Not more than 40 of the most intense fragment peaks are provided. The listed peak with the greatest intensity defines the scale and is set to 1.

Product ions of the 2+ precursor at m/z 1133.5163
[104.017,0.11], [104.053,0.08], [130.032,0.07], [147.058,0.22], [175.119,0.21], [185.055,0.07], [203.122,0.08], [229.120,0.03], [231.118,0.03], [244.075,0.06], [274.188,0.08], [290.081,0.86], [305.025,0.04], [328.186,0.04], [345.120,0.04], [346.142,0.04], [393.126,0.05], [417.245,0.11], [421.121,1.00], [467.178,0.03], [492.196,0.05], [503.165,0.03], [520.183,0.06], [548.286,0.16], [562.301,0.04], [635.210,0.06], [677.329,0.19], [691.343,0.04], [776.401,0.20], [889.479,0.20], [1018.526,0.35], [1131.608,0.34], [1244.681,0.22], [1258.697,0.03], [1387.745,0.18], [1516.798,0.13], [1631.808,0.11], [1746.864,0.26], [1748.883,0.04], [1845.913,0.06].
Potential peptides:
* C[+71.0371]DMVDDEE[+14.0157]LLELVEME[+14.0157]VR, speculative, 35%
* anything else, fair, 65%
Precursor neutral mass: 2265.018 Da
Peak annotations: y_1+ = 175.119 | y_2+ = 274.188 | y_3+ = 417.245 | y_4+ = 548.286 | y_5+ = 677.329 | y_6+ = 776.401 | y_7+ = 889.479 | y_8+ = 1018.526 | y_9+ = 1131.608 | y_10+ = 1244.681 | y_11+ = 1387.745 | y_12+ = 1516.798 | y_13+ = 1631.808 | y_14+ = 1746.864 | y_15+ = 1845.913 | b_2+ = 290.081 | b_3+ = 421.121 | b_4+ = 520.183 | b_5+ = 635.210 | a_1+ = 147.058 | a_3+ = 393.126 | a_4+ = 492.196 | internal MV-CO = 203.122 | internal VE = 229.120 | internal MV = 231.118 | internal DMV = 346.142 | internal DDEE[+14.0157] = 503.165 | imm(M) = 104.053

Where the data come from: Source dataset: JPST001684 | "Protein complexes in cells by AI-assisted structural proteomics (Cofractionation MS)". The sample originates from Bacillus subtilis subsp. subtilis str. 168. Recorded for this sample: strain: 168. Protease: trypsin. Instrument of acquisition: Q Exactive.